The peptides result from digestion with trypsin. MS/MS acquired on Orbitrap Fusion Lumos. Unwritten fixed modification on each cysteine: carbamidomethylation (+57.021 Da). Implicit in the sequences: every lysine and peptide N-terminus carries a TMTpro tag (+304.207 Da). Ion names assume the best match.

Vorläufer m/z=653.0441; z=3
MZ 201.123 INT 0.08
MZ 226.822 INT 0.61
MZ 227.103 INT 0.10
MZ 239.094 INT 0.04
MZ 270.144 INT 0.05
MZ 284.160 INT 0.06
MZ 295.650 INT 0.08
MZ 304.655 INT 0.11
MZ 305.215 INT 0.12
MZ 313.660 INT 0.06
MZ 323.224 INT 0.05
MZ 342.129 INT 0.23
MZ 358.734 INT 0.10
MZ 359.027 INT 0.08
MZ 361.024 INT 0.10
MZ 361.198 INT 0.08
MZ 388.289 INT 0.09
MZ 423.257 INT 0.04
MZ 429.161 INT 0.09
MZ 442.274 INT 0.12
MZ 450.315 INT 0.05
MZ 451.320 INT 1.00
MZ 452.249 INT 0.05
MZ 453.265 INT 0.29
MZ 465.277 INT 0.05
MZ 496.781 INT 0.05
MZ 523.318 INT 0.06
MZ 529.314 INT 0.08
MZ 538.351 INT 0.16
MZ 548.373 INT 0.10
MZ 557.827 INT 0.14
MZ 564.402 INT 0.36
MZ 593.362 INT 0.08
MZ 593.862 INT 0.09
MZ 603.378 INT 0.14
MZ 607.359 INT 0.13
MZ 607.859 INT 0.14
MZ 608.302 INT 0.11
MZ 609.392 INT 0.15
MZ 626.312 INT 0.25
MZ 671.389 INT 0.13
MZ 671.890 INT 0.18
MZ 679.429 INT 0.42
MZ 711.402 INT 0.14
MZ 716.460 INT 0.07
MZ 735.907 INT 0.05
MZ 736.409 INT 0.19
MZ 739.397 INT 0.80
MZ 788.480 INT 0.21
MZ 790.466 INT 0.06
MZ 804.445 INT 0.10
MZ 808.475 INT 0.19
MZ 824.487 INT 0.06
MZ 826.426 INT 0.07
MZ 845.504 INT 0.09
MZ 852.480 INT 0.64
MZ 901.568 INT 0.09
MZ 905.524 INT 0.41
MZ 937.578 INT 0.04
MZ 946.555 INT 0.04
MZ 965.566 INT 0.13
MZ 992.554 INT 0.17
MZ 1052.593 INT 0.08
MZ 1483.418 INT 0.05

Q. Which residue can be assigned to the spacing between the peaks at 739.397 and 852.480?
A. Subtraction gives 113.083, which matches the residue mass of leucine or isoleucine (L/I) (113.084).

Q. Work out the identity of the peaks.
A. 451.320 -> y1, 564.402 -> y2, 679.429 -> y3, 808.475 -> y4, 905.524 -> y5, 453.265 -> y5++, 992.554 -> y6, 496.781 -> y6++, 452.249 -> b1, 626.312 -> b3, 739.397 -> b4, 852.480 -> b5, 965.566 -> b6, 1052.593 -> b7, 790.466 -> y4-H2O, 608.302 -> b3-H2O, 788.480 -> b5-CH4SO, 901.568 -> b6-CH4SO, 711.402 -> a4, 824.487 -> a5, 201.123 -> internal-SL, 227.103 -> internal-PE, 342.129 -> internal-PED, 429.161 -> internal-SPED, 305.215 -> tag ion

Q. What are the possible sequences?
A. M(+15.99)SSLLISPEDLK (0.99)

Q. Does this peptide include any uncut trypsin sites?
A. The peptide contains none.